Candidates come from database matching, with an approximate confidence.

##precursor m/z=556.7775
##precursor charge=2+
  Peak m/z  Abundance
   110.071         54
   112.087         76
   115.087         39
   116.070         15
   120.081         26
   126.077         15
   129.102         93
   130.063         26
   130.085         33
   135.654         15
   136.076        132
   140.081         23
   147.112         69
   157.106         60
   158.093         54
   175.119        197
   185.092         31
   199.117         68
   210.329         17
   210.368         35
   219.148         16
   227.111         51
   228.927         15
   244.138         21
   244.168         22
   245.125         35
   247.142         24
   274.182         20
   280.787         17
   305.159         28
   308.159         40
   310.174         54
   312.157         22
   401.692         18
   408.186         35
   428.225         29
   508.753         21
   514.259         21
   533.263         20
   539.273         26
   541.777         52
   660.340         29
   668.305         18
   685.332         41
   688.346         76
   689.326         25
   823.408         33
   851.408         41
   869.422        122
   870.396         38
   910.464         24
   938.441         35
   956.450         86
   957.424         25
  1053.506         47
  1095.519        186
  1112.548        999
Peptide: RSPSPYYSR [0.99]
Intensity explained: 58%; Measured neutral mass: 1111.540 Da; Order not fixed by the main ion series: P3-S4, P5-Y6
Assigned peaks: 112.09 imm. R-NH3, 136.08 imm. Y, 158.09 y1-NH3, 175.12 y1, 244.14 b2, 245.13 y2-NH3, 408.19 y3-NH3, 428.23 b4, 668.31 y5-NH3, 685.33 y5, 688.35 b6, 823.41 a7, 851.41 b7, 869.42 y7, 938.44 b8, 956.45 y8, 1112.55 precursor

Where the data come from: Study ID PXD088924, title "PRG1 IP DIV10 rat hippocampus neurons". This one is from Rattus norvegicus. Proteolytic enzyme: trypsin. MS instrument: Q Exactive HF-X. Fragments with a clear isotope pattern were recalculated as singly charged ions.